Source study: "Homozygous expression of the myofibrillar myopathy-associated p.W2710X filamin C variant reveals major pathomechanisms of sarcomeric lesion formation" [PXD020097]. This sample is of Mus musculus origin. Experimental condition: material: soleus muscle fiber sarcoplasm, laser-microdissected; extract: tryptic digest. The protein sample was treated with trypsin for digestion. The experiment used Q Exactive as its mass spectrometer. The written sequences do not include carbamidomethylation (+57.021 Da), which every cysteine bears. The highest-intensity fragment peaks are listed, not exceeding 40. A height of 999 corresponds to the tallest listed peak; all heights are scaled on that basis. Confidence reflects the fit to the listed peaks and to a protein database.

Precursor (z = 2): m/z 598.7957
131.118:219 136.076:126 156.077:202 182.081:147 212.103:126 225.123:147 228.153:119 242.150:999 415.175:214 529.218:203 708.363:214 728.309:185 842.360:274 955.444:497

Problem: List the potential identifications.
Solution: LQINAQNCVH
Match probability: 0.99

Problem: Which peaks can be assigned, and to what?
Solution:
b2 242.150
y8 955.444
y7 842.360
y3 415.175
y4 529.218
y1 156.077
y6 728.309
b2-NH3 225.123

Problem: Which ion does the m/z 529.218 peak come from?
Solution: The ion y4 accounts for m/z 529.218: the last 4 residues (NCVH), charge 1+.